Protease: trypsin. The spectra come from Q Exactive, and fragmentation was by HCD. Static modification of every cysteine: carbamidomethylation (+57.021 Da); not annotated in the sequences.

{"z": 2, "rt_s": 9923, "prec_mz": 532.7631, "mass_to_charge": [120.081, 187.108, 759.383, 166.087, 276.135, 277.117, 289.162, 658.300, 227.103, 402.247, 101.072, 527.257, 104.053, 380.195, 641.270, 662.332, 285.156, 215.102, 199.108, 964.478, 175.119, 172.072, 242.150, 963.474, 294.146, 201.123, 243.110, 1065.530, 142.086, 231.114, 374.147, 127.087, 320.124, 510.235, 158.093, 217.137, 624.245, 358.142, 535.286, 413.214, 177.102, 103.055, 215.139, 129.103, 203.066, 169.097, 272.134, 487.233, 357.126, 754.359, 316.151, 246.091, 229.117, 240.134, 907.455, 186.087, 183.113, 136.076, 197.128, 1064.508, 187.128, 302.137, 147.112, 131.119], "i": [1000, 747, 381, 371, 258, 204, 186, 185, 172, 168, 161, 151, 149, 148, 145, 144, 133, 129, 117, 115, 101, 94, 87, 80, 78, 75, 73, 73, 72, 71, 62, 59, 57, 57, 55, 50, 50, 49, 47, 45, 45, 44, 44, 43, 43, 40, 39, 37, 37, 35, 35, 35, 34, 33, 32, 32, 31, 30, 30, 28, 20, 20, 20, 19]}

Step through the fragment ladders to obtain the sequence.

The precursor's neutral mass is 1063.512 Da, given m/z 532.7631 and charge 2+.

y ladder, starting at 19.018 for water plus a proton, read from the C-terminus:
y1 175.119: +156.101 = R
y 289.162: +114.043 = a gap consistent with N, or G + G
y 402.247: +113.085 = L/I
y 662.332: +260.085 = maybe E + M; order not shown
y 759.383: +97.051 = P
y 963.474: +204.091 = maybe F + G; order not shown
The last y ion falls 101.04 short of MH+, which corresponds to T

That gives T[204.091]P[260.085]L[114.043]R; these steps do not settle the rest. Mass does not tell L from I, so L stands for either.

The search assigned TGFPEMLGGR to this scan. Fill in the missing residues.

- GF: calculated 204.090, observed 204.091
- EM: calculated 260.083, observed 260.085
- GG: calculated 114.043, observed 114.043
Calculated mass 1063.512 Da; observed 1063.512 Da.

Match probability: 0.99
Assigned peaks: 175.119 is y1, 289.162 is y3, 402.247 is y4, 662.332 is y6, 759.383 is y7, 380.195 is y7²⁺, 963.474 is y9, 158.093 is y1-NH3, 272.134 is y3-NH3, 358.142 is internal PEM, 104.053 is imm M, 120.081 is imm F